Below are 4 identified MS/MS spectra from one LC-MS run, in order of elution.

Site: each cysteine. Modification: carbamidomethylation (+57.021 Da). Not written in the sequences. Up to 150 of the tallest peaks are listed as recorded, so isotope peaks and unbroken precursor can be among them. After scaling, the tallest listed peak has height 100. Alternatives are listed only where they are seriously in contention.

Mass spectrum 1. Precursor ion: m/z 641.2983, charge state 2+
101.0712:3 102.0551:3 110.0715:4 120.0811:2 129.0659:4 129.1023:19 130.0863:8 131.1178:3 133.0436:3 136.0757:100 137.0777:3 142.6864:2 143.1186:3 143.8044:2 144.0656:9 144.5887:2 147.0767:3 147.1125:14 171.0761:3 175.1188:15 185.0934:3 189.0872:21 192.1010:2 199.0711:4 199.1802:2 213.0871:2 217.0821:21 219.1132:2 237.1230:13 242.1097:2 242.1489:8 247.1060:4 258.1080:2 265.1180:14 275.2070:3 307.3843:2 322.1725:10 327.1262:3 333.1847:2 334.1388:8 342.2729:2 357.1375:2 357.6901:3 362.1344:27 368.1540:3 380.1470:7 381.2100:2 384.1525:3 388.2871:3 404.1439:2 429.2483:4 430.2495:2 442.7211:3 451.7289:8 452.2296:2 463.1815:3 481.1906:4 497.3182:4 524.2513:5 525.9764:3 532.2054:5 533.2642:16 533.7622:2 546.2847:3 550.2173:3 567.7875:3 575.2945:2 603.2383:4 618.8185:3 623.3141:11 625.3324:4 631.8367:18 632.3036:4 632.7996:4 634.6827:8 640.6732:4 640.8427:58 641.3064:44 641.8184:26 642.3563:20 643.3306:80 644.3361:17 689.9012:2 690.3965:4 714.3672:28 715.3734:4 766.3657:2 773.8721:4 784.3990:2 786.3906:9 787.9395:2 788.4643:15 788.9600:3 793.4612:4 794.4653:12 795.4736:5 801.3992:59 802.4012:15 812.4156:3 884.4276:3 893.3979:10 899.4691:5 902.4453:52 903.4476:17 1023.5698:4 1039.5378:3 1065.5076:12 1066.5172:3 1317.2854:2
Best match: DTYTSAPSHFR
Probability correct: 99%
Also possible: nothing close
Explained intensity: 57%; Organism: Psylliodes chrysocephalus
Peak labels:
110.07	Imm-H
120.08	Imm-F
136.08	Imm-Y
137.08	Imm-Y 13C
175.12	y(1)
185.09	int. PS
189.09	a(2)
199.07	b(2)-H2O
217.08	b(2)
237.12	int. TY-CO
247.11	int. TY-H2O
265.12	int. TY
322.17	y(5)++
357.69	y(6)++
362.13	b(3)-H2O
380.15	b(3)
442.72	y(8)-H2O++
451.73	y(8)++
452.23	y(8)++ 13C
463.18	b(4)-H2O
481.19	b(4)
524.25	y(9)-H2O++
533.26	y(9)++
533.76	y(9)++ 13C
546.28	y(4)
550.22	b(5)-H2O
625.33	y(5)-H2O
632.30	p-H2O++
632.80	p-H2O++ 13C
643.33	y(5)
644.34	y(5) 13C
714.37	y(6)
715.37	y(6) 13C
801.40	y(7)
802.40	y(7) 13C
884.43	y(8)-H2O
902.45	y(8)
903.45	y(8) 13C
1065.51	y(9)
1066.52	y(9) 13C

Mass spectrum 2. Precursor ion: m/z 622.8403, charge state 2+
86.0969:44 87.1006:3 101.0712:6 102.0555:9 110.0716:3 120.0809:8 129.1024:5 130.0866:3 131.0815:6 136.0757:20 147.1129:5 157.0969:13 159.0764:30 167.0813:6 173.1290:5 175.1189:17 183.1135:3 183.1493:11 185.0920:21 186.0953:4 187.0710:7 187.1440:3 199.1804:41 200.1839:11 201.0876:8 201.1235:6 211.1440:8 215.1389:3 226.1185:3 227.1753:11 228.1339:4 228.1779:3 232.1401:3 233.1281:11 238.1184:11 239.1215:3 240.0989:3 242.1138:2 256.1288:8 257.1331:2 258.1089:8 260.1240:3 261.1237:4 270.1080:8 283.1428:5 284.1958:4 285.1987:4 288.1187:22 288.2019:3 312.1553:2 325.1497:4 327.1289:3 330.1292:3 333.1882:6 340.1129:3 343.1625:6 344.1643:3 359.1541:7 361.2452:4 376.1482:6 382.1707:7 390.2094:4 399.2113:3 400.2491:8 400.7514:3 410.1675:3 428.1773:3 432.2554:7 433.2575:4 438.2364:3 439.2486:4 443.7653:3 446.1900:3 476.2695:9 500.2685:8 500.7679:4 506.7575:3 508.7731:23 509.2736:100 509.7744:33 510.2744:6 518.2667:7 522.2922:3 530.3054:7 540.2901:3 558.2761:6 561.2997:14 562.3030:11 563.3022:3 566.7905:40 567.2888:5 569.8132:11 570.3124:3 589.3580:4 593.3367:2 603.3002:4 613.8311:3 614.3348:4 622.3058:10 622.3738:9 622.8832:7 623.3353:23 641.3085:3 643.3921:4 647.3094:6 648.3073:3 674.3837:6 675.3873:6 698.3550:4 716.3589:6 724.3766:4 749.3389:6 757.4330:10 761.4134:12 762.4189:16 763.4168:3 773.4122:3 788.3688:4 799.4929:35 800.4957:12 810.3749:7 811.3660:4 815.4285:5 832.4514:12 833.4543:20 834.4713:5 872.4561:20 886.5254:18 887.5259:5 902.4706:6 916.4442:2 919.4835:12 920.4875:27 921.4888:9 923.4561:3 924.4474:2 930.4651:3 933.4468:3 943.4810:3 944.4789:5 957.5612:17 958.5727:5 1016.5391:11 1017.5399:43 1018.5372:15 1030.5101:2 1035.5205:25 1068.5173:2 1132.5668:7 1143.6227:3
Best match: TGEASPLIDTIK
Probability correct: 99%
Also possible: nothing close
Explained intensity: 24%; Organism: Psylliodes chrysocephalus
Peak labels:
86.10	Imm-L/I
87.10	Imm-L/I 13C
102.06	Imm-E
129.10	y(1)-H2O
130.09	y(1)-NH3
131.08	a(2)
147.11	y(1)
159.08	b(2)
238.12	int. ASP-H2O
239.12	int. ASP-H2O 13C
240.10	int. GEA-H2O
256.13	int. ASP
257.13	int. ASP 13C
258.11	int. GEA
260.12	a(3)
270.11	b(3)-H2O
288.12	b(3)
359.15	b(4)
361.25	y(3)
400.25	y(7)++
400.75	y(7)++ 13C
428.18	b(5)-H2O
443.77	y(8)++
446.19	b(5)
476.27	y(4)
589.36	y(5)
613.83	p-H2O++
614.33	p-H2O++ 13C
799.49	y(7)
800.50	y(7) 13C
886.53	y(8)
887.53	y(8) 13C
957.56	y(9)
958.57	y(9) 13C
1143.62	y(11)
Probably mixed in: LIPSASIEVTGR, 2+, precursor 621.86. Ions: y(1) 175.12, b(2) 227.18, y(2) 232.14, y(3) 333.19, y(4) 432.26, y(5) 561.30, y(6) 674.38, y(7) 761.41, y(8) 832.45, y(9) 919.48, y(10) 1016.54

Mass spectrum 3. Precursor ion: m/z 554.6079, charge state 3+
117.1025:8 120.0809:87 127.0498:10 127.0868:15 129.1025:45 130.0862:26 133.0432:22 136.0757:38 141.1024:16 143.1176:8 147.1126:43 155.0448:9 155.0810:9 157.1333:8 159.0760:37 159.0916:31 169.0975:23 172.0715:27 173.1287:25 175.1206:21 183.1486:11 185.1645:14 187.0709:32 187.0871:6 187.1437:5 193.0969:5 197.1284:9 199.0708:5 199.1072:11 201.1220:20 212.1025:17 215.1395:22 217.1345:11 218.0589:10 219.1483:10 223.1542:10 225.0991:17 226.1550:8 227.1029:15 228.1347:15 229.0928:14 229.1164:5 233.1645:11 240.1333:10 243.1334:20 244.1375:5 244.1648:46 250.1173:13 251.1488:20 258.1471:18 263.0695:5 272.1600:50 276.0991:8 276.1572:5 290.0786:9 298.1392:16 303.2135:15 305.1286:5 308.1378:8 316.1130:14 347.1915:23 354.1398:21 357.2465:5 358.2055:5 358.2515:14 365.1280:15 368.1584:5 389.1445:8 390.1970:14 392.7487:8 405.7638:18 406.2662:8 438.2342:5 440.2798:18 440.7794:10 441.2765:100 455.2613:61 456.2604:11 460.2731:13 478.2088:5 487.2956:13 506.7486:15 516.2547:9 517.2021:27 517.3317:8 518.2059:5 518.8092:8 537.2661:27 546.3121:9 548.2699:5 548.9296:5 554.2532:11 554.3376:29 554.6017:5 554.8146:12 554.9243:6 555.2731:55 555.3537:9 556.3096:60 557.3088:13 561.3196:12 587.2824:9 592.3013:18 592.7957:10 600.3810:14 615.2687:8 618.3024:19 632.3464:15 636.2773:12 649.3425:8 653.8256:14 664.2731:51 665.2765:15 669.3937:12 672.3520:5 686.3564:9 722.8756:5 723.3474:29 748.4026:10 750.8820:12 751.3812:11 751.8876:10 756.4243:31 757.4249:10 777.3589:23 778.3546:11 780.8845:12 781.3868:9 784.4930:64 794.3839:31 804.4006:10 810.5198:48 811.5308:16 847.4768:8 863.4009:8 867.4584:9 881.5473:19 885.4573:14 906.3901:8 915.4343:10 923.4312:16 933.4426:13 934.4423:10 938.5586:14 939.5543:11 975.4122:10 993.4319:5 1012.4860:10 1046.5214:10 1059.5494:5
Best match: SHEYFLESITPNPK
Probability correct: 90%
Also possible: nothing close
Explained intensity: 29%; Organism: Psylliodes chrysocephalus
Peak labels:
120.08	Imm-F
129.10	y(1)-H2O
130.09	y(1)-NH3
136.08	Imm-Y
147.11	y(1)
225.10	b(2)
226.16	y(2)-H2O
228.13	y(4)++
244.16	y(2)
354.14	b(3)
358.21	y(3)
438.23	y(4)-NH3
455.26	y(4)
456.26	y(4) 13C
517.20	b(4)
518.21	b(4) 13C
548.93	p-NH3+++
556.31	y(5)
557.31	y(5) 13C
636.28	a(5)
664.27	b(5)
665.28	b(5) 13C
669.39	y(6)
756.42	y(7)
757.42	y(7) 13C
777.36	b(6)
867.46	y(8)-H2O
885.46	y(8)
906.39	b(7)
975.41	b(8)-H2O
993.43	b(8)
Probably mixed in: CGFLHLEDQTLAEK, 3+, precursor 554.27. Ions: b(2) 218.06, y(2) 276.16, y(3) 347.19, b(3) 365.13, y(4) 460.27, b(4) 478.21, y(5) 561.32, b(5) 615.27

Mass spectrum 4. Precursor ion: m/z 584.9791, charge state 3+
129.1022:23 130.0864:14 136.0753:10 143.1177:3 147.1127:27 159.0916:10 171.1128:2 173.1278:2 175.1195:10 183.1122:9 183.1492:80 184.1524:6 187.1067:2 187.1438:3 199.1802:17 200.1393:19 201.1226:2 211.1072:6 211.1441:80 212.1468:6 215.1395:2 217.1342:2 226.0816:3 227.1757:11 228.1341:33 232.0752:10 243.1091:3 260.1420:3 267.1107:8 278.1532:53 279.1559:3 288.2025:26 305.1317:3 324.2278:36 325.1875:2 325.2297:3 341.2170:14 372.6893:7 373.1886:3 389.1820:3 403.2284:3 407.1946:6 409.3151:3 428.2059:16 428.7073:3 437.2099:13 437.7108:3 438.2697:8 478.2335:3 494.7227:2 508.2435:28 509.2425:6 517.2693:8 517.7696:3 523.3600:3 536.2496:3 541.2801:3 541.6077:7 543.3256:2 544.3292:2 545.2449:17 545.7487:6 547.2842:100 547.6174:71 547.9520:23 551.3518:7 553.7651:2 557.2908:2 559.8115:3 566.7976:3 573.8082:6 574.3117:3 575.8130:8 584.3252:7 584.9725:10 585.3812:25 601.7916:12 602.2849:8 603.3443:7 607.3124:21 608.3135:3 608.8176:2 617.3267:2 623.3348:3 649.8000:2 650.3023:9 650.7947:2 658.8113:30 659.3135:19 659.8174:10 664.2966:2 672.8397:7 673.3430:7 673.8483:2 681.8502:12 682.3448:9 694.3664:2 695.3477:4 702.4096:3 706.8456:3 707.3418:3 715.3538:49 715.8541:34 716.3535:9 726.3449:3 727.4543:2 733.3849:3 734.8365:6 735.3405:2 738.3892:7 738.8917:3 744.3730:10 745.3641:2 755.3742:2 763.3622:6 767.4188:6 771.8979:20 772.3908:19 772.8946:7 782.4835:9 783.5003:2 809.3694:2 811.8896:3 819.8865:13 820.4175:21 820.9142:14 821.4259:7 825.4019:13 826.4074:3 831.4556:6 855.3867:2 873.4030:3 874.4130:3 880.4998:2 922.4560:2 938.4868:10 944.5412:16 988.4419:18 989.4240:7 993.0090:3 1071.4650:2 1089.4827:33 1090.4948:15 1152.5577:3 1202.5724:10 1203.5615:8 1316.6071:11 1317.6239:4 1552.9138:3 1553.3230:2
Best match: LPLLNLTDEHVTEMK
Probability correct: 99%
Also possible: nothing close
Explained intensity: 69%; Organism: Psylliodes chrysocephalus
Peak labels:
129.10	y(1)-H2O
130.09	y(1)-NH3
147.11	y(1)
173.13	int. VT-CO
183.11	int. VT-H2O
183.15	a(2)
184.15	a(2) 13C
187.14	int. LT-CO
199.18	int. LL-CO
201.12	int. VT
211.14	b(2)
212.15	b(2) 13C
215.14	int. LT
227.18	int. LL
260.14	y(2)-H2O
267.11	int. EH
278.15	y(2)
279.16	y(2) 13C
324.23	b(3)
325.23	b(3) 13C
341.22	int. LLN
372.69	y(6)++
373.19	y(6)++ 13C
389.18	y(3)-H2O
407.19	y(3)
428.21	y(7)-H2O++
428.71	y(7)-H2O++ 13C
437.21	y(7)++
437.71	y(7)++ 13C
438.27	int. PLLN
494.72	y(8)++
508.24	y(4)
509.24	y(4) 13C
523.36	a(5)
536.25	y(9)-H2O++
545.24	y(9)++
545.75	y(9)++ 13C
547.28	y(14)+++
547.62	y(14)+++ 13C
547.95	y(14)+++ 13C2
551.35	b(5)
573.81	b(10)++
574.31	b(10)++ 13C
601.79	y(10)++
607.31	y(5)
608.31	y(5) 13C
649.80	y(11)-H2O++
650.30	y(11)-NH3++
658.81	y(11)++
659.31	y(11)++ 13C
659.82	y(11)++ 13C2
706.85	y(12)-NH3++
707.34	y(12)-NH3++ 13C
715.35	y(12)++
715.85	y(12)++ 13C
716.35	y(12)++ 13C2
738.39	b(13)++
738.89	b(13)++ 13C
744.37	y(6)
771.90	y(13)++
820.42	y(14)++
820.91	y(14)++ 13C
873.40	y(7)
874.41	y(7) 13C
988.44	y(8)
1071.47	y(9)-H2O
1089.48	y(9)
1090.49	y(9) 13C
1202.57	y(10)
1316.61	y(11)
Probably mixed in: INQNDADKFNHVLEVTVDLR, 4+, precursor 585.80. Ions: y(1) 175.12, b(2) 228.13, y(2) 288.20, y(3) 403.23, y(5) 603.34, y(6) 702.41, y(7) 831.46, y(8) 944.54

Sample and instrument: Sampled organism(s): Psylliodes chrysocephalus. The sample: material: whole body, adult females (pool of 4). enzyme=trypsin. Fragmentation: HCD; instrument: Q Exactive.